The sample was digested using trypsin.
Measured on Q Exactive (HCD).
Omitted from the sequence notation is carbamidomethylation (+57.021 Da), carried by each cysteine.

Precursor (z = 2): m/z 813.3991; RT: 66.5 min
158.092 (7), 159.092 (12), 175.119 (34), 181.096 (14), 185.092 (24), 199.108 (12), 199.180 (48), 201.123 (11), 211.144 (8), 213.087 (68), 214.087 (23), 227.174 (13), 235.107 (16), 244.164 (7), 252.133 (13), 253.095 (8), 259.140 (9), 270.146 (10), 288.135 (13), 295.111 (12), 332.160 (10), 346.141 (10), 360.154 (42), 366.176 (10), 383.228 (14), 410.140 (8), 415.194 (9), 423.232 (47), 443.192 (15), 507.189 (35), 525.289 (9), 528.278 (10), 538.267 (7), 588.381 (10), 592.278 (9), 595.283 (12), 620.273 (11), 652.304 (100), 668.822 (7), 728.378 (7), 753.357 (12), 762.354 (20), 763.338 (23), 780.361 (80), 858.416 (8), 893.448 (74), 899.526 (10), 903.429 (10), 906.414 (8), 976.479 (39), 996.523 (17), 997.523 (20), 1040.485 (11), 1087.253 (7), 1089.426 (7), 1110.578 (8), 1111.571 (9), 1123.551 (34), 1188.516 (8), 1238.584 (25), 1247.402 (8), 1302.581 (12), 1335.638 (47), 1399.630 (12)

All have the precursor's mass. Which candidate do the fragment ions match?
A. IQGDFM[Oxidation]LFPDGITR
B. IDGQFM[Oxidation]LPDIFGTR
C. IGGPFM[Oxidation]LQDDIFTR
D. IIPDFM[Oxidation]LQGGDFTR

Answer: D

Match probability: 0.99
Peak identities: 158.092 = y1-17 | 175.119 = y1 | 185.092 = PD-28 internal | 199.180 = a2 | 211.144 = IP internal | 213.087 = PD internal | 214.087 = PD internal M+1 | 227.174 = b2 | 259.140 = y2-17 | 295.111 = FM[Oxidation] internal | 360.154 = PDF internal | 410.140 = DFM[Oxidation] internal | 423.232 = y3 | 507.189 = PDFM[Oxidation] internal | 538.267 = y4 | 595.283 = y5 | 620.273 = PDFM[Oxidation]L internal | 652.304 = y6 | 762.354 = y7-18 | 763.338 = y7-17 | 780.361 = y7 | 893.448 = y8 | 976.479 = y9-64 | 1040.485 = y9 | 1123.551 = y10-64 | 1238.584 = y11-64 | 1302.581 = y11 | 1335.638 = y12-64 | 1399.630 = y12